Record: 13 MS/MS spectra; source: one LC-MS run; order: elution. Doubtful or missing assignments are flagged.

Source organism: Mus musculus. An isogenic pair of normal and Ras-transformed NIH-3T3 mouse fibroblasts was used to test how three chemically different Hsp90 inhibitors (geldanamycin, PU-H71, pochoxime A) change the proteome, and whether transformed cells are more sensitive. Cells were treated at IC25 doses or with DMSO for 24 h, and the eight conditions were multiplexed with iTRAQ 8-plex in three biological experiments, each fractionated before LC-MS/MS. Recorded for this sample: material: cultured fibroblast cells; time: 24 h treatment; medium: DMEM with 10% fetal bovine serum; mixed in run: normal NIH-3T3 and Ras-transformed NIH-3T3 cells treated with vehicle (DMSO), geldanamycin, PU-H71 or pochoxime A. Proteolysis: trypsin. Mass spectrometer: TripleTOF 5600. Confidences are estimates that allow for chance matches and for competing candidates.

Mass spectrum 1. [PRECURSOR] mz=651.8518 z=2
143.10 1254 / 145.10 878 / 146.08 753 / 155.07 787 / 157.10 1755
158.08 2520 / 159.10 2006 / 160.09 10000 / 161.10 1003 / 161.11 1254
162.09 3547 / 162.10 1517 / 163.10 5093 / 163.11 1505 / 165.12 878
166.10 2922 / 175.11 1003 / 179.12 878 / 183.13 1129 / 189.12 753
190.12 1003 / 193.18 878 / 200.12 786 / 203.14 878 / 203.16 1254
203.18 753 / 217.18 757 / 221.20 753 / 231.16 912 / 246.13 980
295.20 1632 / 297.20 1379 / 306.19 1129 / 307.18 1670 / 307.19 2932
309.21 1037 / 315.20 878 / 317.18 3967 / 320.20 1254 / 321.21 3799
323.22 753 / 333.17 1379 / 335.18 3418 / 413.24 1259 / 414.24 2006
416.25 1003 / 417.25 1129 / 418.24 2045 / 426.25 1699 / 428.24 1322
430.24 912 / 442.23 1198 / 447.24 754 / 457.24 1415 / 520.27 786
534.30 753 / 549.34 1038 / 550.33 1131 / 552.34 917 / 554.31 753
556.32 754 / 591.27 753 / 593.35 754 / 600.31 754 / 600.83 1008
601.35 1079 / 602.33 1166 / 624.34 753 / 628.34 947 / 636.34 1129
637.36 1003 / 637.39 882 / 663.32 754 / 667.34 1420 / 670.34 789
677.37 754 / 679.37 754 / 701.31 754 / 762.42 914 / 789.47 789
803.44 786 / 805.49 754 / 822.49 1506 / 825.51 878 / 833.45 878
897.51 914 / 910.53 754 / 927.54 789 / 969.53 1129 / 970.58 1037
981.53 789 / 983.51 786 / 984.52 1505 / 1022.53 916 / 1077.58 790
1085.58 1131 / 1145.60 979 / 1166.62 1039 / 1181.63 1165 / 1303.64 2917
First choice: none found
Neutral mass: 1301.689 Da

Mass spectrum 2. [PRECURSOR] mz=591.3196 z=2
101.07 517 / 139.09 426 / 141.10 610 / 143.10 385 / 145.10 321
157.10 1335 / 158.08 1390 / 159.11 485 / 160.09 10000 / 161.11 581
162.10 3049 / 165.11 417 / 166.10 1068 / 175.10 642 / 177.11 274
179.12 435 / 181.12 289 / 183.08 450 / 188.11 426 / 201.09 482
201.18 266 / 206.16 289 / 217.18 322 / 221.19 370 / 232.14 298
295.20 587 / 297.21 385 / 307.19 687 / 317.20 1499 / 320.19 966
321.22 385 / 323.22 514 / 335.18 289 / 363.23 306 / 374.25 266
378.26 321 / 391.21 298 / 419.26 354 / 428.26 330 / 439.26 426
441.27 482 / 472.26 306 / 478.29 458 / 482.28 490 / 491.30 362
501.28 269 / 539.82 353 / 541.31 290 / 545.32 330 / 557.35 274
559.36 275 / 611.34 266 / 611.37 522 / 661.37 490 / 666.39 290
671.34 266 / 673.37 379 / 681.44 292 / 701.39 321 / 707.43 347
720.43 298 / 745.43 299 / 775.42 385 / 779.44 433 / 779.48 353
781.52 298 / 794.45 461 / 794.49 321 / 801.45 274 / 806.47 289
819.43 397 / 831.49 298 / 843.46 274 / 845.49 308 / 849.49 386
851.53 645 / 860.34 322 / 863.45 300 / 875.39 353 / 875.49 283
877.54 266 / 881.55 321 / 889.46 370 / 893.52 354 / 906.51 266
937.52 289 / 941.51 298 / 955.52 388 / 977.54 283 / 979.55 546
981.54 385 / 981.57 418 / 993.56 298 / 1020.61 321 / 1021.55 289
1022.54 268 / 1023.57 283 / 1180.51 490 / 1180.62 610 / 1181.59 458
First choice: not identified
Neutral mass: 1180.625 Da

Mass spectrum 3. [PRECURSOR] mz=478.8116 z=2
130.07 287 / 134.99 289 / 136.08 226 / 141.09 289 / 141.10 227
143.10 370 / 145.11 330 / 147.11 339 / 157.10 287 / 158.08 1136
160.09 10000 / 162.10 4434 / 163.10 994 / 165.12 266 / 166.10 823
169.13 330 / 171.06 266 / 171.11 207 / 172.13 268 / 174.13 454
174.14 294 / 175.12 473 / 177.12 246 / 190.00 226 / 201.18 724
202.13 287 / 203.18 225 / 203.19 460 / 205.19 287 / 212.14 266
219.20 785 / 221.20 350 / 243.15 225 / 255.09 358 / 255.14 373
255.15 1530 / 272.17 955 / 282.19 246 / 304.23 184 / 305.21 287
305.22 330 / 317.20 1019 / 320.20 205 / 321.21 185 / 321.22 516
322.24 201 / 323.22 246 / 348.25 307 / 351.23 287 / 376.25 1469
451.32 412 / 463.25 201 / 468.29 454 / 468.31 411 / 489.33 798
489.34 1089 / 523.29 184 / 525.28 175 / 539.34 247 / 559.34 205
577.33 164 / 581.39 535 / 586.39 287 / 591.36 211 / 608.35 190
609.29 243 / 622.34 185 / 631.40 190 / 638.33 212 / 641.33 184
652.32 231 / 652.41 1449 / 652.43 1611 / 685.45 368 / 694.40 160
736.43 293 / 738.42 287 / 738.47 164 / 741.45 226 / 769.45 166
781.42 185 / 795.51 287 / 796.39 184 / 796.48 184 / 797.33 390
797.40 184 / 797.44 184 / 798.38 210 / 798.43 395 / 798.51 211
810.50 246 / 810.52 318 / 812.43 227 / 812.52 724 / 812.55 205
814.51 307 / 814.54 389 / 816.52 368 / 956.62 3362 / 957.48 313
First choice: unassigned
Neutral mass: 955.609 Da

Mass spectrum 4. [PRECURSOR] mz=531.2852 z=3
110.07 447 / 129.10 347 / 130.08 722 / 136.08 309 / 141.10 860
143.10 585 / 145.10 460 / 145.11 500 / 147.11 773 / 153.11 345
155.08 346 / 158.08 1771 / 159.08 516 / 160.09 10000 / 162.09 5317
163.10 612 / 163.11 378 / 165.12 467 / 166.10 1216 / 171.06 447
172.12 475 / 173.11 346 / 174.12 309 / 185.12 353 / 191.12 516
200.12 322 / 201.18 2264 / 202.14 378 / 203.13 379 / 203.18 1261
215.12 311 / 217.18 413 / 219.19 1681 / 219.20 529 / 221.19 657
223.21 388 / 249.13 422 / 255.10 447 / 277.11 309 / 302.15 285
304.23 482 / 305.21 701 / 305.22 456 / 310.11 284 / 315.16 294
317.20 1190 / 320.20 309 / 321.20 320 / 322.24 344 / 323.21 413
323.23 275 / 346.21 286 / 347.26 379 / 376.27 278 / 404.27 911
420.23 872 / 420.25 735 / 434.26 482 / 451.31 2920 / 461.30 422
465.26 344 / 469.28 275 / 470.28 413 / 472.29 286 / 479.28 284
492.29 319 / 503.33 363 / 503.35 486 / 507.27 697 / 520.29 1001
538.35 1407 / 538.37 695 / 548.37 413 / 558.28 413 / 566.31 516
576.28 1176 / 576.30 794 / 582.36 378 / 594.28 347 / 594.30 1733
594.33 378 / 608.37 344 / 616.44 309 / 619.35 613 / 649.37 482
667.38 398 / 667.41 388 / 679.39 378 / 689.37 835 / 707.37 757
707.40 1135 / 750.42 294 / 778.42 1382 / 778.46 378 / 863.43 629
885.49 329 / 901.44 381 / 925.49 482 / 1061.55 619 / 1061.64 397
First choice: no reliable match
Neutral mass: 1590.834 Da

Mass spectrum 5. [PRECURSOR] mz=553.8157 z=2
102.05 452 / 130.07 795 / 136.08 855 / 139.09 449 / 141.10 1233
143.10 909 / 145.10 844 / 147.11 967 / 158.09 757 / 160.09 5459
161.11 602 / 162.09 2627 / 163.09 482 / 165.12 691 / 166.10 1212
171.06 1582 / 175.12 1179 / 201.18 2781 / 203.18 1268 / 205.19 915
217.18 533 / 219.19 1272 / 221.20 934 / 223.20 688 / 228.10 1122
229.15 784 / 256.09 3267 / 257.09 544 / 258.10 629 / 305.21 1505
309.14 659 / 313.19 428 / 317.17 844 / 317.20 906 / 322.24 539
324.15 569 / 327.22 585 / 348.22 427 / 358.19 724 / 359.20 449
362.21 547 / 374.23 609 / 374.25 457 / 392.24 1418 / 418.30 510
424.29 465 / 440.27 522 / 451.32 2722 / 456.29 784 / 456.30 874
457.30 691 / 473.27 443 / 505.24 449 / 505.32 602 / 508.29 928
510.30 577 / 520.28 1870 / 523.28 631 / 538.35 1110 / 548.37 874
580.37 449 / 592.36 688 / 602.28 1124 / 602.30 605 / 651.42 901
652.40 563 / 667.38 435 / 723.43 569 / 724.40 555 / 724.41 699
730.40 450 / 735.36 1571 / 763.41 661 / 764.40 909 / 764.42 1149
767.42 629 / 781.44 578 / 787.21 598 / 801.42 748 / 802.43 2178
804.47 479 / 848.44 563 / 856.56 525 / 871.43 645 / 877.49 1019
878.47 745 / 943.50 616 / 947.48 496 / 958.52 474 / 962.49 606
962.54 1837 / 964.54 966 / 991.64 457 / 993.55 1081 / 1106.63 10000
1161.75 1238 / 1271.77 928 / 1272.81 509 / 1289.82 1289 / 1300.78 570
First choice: unknown
Neutral mass: 1105.617 Da

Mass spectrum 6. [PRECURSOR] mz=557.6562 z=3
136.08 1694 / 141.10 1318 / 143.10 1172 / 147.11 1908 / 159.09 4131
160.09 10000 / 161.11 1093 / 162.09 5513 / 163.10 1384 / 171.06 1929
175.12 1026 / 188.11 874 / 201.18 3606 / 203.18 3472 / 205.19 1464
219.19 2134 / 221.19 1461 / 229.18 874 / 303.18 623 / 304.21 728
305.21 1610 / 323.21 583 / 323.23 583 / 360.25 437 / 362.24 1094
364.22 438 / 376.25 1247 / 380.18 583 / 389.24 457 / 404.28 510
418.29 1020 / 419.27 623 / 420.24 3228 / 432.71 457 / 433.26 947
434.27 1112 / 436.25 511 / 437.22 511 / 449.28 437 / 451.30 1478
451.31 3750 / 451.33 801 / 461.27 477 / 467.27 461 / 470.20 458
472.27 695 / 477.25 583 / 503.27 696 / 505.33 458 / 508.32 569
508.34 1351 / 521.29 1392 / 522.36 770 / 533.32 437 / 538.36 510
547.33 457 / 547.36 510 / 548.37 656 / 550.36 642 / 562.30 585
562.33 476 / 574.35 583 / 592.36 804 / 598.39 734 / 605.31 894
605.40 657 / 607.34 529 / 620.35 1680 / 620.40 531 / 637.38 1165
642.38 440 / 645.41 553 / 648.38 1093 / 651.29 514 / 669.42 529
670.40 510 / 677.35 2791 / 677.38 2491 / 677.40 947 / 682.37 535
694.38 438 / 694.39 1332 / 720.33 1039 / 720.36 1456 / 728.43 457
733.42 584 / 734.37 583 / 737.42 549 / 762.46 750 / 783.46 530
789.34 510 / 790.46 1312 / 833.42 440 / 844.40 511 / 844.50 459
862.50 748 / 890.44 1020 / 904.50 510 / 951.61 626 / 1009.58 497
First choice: no confident match
Neutral mass: 1669.947 Da

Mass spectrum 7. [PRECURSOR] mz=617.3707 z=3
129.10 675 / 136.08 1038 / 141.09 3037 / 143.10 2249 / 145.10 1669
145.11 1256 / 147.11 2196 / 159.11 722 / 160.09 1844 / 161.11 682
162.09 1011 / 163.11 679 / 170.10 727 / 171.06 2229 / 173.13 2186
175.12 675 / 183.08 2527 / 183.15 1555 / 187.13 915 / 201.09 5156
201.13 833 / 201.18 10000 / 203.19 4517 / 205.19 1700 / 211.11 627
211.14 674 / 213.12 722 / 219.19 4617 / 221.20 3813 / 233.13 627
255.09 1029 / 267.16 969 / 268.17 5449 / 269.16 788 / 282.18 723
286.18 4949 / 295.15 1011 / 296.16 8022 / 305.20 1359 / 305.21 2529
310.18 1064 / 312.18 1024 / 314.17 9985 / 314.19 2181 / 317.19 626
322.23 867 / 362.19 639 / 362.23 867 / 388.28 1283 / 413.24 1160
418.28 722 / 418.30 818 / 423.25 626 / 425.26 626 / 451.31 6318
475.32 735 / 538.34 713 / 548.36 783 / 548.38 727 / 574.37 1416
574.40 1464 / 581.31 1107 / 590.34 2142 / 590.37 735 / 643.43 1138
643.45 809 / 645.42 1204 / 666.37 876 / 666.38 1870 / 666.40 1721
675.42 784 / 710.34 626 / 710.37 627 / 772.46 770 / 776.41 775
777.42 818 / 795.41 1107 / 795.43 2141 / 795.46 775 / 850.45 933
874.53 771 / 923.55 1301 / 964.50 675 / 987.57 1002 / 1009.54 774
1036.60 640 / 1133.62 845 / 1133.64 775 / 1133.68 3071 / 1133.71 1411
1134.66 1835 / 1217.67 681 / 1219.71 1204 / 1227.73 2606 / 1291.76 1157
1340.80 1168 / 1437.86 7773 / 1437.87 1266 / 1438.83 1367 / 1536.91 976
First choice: (+304.21)-IGVPASFFLYK(+304.21)
Confidence: very low, 30%
Close rivals: something else (medium, 70%)
Neutral mass: 1849.090 Da
What each peak is: 451.31: y1 | 874.53: y4 | 590.34: y7++ | 418.30: b1 | 475.32: b2 | 574.40: b3 | 136.08: imm Y | 305.21: whole tag

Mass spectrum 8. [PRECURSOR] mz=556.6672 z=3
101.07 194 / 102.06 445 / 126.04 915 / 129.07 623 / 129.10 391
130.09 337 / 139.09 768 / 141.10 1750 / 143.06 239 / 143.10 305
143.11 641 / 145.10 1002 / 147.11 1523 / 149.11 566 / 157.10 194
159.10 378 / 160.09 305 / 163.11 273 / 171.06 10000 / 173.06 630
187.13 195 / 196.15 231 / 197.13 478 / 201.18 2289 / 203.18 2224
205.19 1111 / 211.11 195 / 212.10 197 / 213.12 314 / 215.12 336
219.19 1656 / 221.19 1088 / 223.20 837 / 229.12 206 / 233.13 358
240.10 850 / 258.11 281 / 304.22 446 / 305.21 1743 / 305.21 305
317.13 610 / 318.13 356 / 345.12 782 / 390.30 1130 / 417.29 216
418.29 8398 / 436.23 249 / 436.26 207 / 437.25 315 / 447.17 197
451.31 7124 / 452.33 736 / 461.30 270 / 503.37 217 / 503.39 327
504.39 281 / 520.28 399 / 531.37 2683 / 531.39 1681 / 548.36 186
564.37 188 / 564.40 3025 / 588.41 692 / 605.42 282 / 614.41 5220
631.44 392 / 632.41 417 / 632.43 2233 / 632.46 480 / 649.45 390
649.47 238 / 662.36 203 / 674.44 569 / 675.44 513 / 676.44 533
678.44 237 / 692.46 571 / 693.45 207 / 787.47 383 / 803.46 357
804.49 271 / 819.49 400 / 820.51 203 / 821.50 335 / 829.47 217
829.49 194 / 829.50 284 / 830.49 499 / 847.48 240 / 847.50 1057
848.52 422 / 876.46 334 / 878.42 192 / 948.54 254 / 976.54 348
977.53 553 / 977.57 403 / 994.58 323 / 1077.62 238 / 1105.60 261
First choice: no confident match
Neutral mass: 1666.980 Da

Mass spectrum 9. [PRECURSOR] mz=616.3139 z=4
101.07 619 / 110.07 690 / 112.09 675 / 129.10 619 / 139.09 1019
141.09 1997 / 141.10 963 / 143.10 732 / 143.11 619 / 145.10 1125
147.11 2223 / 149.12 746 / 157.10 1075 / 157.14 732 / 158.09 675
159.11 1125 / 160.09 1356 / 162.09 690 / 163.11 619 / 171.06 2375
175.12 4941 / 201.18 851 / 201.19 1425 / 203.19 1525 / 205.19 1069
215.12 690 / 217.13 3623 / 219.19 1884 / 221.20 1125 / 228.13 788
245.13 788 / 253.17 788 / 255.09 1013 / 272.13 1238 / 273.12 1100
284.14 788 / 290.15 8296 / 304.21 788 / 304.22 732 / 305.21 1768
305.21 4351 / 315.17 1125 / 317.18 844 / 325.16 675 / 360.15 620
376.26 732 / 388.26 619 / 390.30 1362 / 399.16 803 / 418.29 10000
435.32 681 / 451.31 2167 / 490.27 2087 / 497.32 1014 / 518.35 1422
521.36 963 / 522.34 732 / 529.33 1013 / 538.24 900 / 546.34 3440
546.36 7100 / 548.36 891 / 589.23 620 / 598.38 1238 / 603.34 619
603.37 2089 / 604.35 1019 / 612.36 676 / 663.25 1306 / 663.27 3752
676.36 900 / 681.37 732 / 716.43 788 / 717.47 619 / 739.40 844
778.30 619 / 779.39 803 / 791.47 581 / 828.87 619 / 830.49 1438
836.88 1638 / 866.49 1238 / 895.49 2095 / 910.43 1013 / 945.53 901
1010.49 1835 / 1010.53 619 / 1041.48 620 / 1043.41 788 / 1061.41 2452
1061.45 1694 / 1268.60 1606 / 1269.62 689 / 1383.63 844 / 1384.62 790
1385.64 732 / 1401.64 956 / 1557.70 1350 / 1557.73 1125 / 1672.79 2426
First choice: unidentified
Neutral mass: 2461.226 Da

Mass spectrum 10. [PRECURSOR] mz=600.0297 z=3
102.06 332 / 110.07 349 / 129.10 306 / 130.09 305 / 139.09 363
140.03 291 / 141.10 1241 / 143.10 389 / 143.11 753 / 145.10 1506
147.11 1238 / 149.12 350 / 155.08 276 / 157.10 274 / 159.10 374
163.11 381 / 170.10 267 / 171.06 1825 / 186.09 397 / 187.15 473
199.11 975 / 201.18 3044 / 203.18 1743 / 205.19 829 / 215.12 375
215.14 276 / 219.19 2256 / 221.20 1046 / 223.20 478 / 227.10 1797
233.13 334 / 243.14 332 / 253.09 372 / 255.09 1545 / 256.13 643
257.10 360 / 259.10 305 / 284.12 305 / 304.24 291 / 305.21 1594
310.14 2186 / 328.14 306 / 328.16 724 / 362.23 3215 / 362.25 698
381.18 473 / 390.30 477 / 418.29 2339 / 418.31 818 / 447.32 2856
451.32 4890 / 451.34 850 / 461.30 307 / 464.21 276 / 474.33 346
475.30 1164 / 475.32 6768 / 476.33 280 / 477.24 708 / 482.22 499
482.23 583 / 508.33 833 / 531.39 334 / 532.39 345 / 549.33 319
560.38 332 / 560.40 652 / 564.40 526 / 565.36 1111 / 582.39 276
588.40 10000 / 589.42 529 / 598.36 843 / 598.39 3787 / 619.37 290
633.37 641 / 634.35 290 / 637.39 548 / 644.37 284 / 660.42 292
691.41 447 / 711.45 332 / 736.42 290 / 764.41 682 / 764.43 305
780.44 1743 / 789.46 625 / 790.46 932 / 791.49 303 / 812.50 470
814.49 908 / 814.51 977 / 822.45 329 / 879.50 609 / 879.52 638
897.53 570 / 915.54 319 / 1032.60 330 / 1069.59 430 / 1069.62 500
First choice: (+304.21)-GIIPETATLFK(+304.21)
Confidence: fairly high, 90%
Monoisotopic mass: 1797.0861 Da
Cleavages seen: 8 of 10
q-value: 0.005
Neutral mass: 1797.067 Da
What each peak is: 451.32: y1 | 598.39: y2 | 812.50: y4 | 362.23: b1 | 475.32: b2 | 588.40: b3 | 814.49: b5 | 915.54: b6 | 897.53: b6-H2O | 1069.62: b8-H2O | 447.32: a2 | 560.40: a3 | 102.06: imm E | 305.21: whole tag

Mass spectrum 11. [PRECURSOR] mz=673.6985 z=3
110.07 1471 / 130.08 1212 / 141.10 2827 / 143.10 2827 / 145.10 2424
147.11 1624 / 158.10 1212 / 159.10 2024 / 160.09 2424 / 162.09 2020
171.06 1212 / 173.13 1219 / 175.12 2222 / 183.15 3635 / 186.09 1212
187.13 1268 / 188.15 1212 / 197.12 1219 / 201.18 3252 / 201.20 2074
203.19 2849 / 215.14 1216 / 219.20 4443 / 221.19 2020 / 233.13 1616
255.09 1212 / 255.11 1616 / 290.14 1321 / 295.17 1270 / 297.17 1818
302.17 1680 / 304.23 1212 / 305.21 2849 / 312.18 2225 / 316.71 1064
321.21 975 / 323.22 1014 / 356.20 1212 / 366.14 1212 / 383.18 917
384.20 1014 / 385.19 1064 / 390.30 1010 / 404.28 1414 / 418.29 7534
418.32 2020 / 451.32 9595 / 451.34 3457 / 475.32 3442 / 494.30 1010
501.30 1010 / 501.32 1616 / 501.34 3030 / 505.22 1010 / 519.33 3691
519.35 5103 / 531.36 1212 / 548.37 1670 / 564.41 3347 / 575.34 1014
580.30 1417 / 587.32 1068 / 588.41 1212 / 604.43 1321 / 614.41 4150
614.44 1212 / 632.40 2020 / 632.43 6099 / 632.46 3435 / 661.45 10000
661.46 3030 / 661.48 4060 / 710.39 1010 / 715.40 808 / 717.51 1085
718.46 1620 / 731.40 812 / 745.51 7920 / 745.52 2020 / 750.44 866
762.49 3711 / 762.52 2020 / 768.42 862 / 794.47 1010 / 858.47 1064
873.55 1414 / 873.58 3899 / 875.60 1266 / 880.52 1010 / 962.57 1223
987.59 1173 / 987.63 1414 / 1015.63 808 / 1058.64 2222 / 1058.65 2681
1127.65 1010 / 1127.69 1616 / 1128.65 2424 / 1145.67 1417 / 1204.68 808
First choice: not identified
Neutral mass: 2018.074 Da

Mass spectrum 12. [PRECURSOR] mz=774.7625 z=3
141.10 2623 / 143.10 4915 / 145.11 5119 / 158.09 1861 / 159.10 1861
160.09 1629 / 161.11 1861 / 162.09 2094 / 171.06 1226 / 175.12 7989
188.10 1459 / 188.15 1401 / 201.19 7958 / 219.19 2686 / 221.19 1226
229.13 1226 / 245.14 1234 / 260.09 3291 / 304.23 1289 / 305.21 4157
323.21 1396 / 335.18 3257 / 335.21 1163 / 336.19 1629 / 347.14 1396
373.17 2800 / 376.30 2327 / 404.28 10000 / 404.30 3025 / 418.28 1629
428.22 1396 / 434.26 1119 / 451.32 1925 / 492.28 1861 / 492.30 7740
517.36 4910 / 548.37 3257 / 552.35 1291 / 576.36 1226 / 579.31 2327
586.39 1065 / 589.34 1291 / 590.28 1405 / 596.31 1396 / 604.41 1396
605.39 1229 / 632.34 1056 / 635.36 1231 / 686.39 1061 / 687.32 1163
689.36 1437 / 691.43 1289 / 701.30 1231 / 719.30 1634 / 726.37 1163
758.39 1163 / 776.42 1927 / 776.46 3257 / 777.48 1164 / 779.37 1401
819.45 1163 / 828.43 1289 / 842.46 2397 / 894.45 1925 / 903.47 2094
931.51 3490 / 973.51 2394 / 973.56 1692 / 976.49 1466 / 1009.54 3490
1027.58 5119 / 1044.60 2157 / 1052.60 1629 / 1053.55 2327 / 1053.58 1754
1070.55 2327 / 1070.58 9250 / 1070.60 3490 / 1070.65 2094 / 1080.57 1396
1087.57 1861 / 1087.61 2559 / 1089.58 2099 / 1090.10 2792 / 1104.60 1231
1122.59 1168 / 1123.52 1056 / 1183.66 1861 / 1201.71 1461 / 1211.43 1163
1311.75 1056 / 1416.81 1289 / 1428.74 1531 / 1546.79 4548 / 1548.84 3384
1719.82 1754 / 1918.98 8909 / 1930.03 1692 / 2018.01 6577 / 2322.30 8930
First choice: (+304.21)-VLSGDMSQLPAGVRDFVAR
Confidence: medium, 65%
Close rivals: something else (very low, 35%)
Neutral mass: 2321.266 Da
What each peak is: 175.12: y1 | 492.30: y4 | 1087.61: y10 | 1546.79: y14 | 903.47: y17++ | 1918.98: y18 | 404.28: b1 | 517.36: b2 | 604.41: b3 | 776.46: b5 | 1122.59: b8 | 158.09: y1-NH3 | 229.13: y2-NH3 | 973.51: y9-NH3 | 1070.58: y10-NH3 | 1183.66: y11-NH3 | 1311.75: y12-NH3 | 894.45: y17-H2O++ | 586.39: b3-H2O | 976.49: b7-H2O

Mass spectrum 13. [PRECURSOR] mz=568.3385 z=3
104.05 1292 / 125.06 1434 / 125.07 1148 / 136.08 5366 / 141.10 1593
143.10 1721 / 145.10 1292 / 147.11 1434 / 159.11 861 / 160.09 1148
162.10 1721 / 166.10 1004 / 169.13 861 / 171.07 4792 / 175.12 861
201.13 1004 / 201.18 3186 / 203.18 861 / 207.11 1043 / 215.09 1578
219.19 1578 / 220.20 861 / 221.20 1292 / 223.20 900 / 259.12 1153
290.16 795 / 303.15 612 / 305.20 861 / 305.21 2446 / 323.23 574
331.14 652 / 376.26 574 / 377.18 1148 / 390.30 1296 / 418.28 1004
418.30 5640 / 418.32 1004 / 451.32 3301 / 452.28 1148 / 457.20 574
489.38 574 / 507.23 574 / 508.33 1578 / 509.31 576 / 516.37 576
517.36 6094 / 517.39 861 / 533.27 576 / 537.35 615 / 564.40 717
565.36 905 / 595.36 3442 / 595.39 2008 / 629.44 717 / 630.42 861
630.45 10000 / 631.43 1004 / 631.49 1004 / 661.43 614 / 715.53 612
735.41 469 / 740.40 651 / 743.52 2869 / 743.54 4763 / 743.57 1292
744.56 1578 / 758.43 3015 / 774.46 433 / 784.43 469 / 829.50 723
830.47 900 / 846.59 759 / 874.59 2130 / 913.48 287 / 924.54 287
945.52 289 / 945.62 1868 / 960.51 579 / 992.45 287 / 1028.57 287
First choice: no reliable match
Neutral mass: 1701.994 Da